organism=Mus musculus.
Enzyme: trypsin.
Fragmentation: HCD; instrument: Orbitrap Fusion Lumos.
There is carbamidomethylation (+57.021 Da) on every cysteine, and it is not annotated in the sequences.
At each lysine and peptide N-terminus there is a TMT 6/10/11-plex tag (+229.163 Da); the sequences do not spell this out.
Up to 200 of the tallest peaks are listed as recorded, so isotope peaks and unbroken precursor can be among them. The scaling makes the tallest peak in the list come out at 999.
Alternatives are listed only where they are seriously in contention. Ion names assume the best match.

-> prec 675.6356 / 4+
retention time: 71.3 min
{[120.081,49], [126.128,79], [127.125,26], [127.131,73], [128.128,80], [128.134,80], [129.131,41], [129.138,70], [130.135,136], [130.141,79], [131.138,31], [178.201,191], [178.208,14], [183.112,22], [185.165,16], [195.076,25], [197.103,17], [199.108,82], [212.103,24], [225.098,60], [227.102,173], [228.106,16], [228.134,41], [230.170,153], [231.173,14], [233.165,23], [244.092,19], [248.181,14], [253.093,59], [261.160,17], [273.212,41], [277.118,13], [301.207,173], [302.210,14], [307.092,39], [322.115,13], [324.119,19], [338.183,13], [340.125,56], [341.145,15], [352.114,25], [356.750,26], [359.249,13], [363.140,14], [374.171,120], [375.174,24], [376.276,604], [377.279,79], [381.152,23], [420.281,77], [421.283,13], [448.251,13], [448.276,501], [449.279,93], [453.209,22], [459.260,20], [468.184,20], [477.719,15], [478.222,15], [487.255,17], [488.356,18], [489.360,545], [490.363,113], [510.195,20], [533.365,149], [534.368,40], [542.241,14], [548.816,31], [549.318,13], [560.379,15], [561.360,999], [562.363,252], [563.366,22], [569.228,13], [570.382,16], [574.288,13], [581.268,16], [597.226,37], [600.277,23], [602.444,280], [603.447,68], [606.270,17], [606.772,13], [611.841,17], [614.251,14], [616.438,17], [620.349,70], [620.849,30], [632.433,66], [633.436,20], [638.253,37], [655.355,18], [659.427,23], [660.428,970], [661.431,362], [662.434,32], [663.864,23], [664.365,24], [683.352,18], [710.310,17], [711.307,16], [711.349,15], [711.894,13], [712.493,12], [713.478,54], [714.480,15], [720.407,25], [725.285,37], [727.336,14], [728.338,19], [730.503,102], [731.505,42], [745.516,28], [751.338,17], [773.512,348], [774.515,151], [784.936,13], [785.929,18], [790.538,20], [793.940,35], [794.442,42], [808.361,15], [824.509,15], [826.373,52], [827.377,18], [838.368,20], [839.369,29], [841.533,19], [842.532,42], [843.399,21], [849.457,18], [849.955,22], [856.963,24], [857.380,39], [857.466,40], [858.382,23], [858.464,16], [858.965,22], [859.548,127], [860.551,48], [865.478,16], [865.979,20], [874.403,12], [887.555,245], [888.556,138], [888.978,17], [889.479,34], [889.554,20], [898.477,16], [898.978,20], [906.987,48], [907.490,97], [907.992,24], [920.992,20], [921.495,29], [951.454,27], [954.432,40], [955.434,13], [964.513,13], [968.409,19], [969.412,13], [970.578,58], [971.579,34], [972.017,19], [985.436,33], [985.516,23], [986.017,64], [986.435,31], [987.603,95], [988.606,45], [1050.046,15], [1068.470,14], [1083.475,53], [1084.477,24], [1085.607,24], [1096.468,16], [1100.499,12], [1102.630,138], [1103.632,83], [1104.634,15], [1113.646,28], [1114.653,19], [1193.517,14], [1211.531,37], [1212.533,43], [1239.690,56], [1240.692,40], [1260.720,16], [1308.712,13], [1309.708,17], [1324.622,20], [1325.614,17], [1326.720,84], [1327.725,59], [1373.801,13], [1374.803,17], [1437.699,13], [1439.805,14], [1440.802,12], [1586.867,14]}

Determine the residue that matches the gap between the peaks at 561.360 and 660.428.
The gap amounts to 99.068; the matching residue is valine (V) at residue mass 99.068.

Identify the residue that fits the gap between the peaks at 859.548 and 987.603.
The spacing of 128.055 matches glutamine (Q), whose residue mass is 128.059.

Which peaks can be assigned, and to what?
{"376.276": "y1 +K", "489.360": "y2 +I", "602.444": "y3 +L", "730.503": "y4 +Q", "859.548": "y5 +E", "987.603": "y6 +Q", "1102.630": "y7 +D", "1239.690": "y8 +H", "620.349": "y8²⁺", "1326.720": "y9 +S", "663.864": "y9²⁺", "1439.805": "y10 +L", "720.407": "y10²⁺", "1586.867": "y11 +F", "793.940": "y11²⁺", "906.987": "y13²⁺ +PE", "301.207": "b1 +A", "448.276": "b2 +F", "561.360": "b3 +I", "660.428": "b4 +V", "773.512": "b5 +L", "887.555": "b6 +N", "1113.646": "b8 +PE", "1260.720": "b9 +F", "1373.801": "b10 +L", "856.963": "b13²⁺ +SHD", "920.992": "b14²⁺ +Q", "985.516": "b15²⁺ +E", "359.249": "y1-NH3", "712.493": "y4-H2O", "713.478": "y4-NH3", "841.533": "y5-H2O", "970.578": "y6-NH3", "1085.607": "y7-NH3", "611.841": "y8-NH3²⁺", "1308.712": "y9-H2O", "655.355": "y9-NH3²⁺", "711.894": "y10-NH3²⁺", "784.936": "y11-H2O²⁺", "849.457": "y12-H2O²⁺", "849.955": "y12-NH3²⁺", "898.477": "y13-NH3²⁺", "273.212": "a1", "420.281": "a2", "533.365": "a3", "632.433": "a4", "745.516": "a5", "197.103": "int. SH-CO", "199.108": "int. PE-CO", "212.103": "int. NP", "225.098": "int. SH", "227.102": "int. PE", "228.134": "int. LN", "233.165": "int. FI-CO", "244.092": "int. DQ", "253.093": "int. HD", "261.160": "int. FI", "277.118": "int. EF", "322.115": "int. SHD-H2O", "338.183": "int. LSH", "340.125": "int. SHD", "341.145": "int. NPE", "374.171": "int. PEF", "381.152": "int. HDQ", "453.209": "int. LSHD", "468.184": "int. SHDQ", "487.255": "int. PEFL", "510.195": "int. HDQE", "574.288": "int. PEFLS", "711.349": "int. PEFLSH", "120.081": "immonium F", "230.170": "whole tag", "126.128": "reporter", "127.125": "reporter", "127.131": "reporter", "128.128": "reporter", "128.134": "reporter", "129.131": "reporter", "129.138": "reporter", "130.135": "reporter", "130.141": "reporter", "131.138": "reporter", "228.106": "int. PE iso1", "231.173": "whole tag iso1", "302.210": "b1 iso1", "375.174": "int. PEF iso1", "377.279": "y1 iso1", "421.283": "a2 iso1", "449.279": "b2 iso1", "490.363": "y2 iso1", "534.368": "a3 iso1", "562.363": "b3 iso1", "563.366": "b3 iso2", "603.447": "y3 iso1", "620.849": "y8²⁺ iso1", "633.436": "a4 iso1", "661.431": "b4 iso1", "662.434": "b4 iso2", "664.365": "y9²⁺ iso1", "714.480": "y4-NH3 iso1", "731.505": "y4 iso1", "774.515": "b5 iso1", "794.442": "y11²⁺ iso1", "857.466": "b13²⁺ iso1", "860.551": "y5 iso1", "888.556": "b6 iso1", "889.554": "b6 iso2", "898.978": "y13-NH3²⁺ iso1", "907.490": "y13²⁺ iso1", "907.992": "y13²⁺ iso2", "921.495": "b14²⁺ iso1", "971.579": "y6-NH3 iso1", "988.606": "y6 iso1", "1103.632": "y7 iso1", "1104.634": "y7 iso2", "1114.653": "b8 iso1", "1240.692": "y8 iso1", "1309.708": "y9-H2O iso1", "1327.725": "y9 iso1", "1374.803": "b10 iso1", "1440.802": "y10 iso1"}

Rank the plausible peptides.
AFIVLNPEFLSHDQEQLIK
Est. probability: 99%
Other contenders: none in contention